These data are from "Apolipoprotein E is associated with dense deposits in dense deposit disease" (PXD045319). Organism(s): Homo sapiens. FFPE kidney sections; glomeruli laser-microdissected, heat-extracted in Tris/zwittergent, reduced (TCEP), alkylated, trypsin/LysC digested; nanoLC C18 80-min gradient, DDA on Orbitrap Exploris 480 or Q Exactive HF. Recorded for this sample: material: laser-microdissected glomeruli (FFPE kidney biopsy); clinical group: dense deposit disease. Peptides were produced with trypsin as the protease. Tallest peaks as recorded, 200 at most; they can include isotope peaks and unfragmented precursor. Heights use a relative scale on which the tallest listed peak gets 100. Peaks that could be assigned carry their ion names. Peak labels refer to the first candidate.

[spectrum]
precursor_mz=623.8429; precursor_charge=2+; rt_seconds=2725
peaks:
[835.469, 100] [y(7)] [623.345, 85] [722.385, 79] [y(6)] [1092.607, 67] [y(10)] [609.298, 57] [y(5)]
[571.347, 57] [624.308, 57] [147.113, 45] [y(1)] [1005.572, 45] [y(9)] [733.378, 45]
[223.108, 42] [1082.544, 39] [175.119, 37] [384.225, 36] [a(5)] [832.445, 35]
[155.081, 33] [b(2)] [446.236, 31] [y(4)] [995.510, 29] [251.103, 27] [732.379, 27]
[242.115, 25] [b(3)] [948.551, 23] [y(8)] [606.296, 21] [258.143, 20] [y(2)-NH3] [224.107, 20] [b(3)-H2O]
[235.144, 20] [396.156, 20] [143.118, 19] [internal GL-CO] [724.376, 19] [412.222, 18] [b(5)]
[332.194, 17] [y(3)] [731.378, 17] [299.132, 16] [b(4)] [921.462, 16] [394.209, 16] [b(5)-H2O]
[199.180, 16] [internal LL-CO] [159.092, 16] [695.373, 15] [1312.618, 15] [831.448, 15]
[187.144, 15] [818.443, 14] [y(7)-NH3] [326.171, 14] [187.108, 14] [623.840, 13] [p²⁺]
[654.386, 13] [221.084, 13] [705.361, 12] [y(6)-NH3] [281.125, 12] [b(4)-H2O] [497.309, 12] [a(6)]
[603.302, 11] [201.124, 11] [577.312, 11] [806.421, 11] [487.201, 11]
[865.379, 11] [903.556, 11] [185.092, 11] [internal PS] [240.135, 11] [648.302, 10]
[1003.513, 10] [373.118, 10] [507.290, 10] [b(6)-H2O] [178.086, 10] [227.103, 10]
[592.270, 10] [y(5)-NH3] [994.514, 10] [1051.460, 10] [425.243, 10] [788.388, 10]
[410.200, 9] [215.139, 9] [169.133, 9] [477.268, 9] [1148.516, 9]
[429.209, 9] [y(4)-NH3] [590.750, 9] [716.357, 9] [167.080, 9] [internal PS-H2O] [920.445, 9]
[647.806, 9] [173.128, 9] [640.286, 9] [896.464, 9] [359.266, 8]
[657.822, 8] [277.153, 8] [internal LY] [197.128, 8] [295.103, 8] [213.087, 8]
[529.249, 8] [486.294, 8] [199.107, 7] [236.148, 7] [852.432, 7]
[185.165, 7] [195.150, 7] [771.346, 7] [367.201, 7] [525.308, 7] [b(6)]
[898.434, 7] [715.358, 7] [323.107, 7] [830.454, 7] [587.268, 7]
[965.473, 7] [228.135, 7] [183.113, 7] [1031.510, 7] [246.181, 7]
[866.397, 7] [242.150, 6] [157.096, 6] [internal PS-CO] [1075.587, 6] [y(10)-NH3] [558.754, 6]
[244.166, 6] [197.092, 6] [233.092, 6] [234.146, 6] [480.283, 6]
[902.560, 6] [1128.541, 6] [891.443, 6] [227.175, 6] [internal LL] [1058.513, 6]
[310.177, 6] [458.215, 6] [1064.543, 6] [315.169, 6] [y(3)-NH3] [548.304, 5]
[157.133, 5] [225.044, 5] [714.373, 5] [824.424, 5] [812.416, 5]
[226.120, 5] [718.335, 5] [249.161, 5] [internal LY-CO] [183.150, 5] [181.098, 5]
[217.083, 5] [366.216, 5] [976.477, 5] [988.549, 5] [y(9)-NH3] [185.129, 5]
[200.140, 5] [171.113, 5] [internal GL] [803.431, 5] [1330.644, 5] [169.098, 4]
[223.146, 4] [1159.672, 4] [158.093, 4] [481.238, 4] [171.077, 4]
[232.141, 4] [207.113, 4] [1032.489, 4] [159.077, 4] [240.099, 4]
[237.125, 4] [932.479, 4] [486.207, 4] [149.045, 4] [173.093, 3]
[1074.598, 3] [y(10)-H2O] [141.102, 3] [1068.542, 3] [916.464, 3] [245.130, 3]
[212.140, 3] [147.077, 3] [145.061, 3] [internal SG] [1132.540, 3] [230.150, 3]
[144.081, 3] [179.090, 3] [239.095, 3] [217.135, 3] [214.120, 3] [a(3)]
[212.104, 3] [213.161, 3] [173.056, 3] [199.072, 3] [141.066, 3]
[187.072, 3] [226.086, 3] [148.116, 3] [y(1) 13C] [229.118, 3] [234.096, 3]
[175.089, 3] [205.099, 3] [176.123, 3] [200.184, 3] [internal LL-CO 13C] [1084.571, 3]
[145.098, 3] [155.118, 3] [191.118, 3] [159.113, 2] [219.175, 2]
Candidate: GPSGLLLYNGQK
Certainty: 99%
Chemical formula: C56H91N15O17
Calculated monoisotopic mass: 1245.6717 Da
Explained intensity: 36%
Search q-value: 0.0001
Protein: Agrin (AGRN, O00468)
Position in protein: 1672-1683
Organism: Homo sapiens
Neutral mass: 1245.671 Da
Residues whose order the peaks leave open: G1-P2, G10-Q11